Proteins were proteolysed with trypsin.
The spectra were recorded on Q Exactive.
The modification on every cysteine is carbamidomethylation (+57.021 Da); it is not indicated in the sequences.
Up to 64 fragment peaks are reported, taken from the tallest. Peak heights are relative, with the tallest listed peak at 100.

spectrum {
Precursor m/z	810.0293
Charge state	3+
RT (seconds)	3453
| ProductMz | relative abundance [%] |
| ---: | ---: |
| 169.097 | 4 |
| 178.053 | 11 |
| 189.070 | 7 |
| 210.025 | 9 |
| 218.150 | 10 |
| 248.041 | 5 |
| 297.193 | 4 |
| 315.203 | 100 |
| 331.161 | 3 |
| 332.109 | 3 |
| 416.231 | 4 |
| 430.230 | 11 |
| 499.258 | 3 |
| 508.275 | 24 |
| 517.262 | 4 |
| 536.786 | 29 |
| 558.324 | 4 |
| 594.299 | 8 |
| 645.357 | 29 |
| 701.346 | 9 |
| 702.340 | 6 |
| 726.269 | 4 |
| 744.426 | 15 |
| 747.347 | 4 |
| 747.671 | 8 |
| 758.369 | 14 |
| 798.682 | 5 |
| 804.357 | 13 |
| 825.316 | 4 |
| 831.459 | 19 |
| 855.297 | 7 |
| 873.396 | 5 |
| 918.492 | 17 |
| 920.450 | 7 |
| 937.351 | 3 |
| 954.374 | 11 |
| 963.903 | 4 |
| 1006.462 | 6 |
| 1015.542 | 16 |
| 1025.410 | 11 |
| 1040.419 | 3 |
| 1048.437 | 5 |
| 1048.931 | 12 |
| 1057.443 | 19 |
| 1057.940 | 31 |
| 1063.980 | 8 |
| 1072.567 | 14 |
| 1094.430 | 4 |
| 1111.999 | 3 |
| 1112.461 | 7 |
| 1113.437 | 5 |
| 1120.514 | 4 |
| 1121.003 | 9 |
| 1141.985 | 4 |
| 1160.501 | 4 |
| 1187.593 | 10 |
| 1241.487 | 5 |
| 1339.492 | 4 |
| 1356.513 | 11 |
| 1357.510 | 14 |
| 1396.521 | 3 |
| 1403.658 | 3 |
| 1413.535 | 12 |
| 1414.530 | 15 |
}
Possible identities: {"GMNNGDHEVASEDGPSSVSKDPAK": "99%"}
PTMs: none; Formula: C97H154N30O41S; Intensity explained: 79%; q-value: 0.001; Precursor neutral mass: 2427.066 Da; Residues the ladder does not order: G1-M2, G5-H7, E8-V9, S11-E12, A23-K24
Matched peaks: 218.150 y2 | 315.203 y3 | 430.230 y4 | 558.324 y5 | 645.357 y6 | 744.426 y7 | 831.459 y8 | 416.231 y8^2 | 918.492 y9 | 1015.542 y10 | 508.275 y10^2 | 1072.567 y11 | 536.786 y11^2 | 1187.593 y12 | 594.299 y12^2 | 1403.658 y14 | 702.340 y14^2 | 1006.462 y20^2 | 1120.514 y22^2 | 189.070 b2 | 726.269 b7 | 954.374 b9 | 1025.410 b10 | 1241.487 b12 | 1356.513 b13 | 1413.535 b14 | 1057.443 b21^2 | 297.193 y3-H2O | 1111.999 y22-NH3^2 | 937.351 b9-NH3 | 1094.430 b11-H2O | 1339.492 b13-NH3 | 1396.521 b14-NH3 | 1048.437 b21-H2O^2 | 1048.931 b21-NH3^2 | 804.357 prec-NH3^3 | 169.097 int PA | 331.161 int SKD | 332.109 int SED | 1057.940 b21^2 isotope | 1357.510 b13 isotope | 1414.530 b14 isotope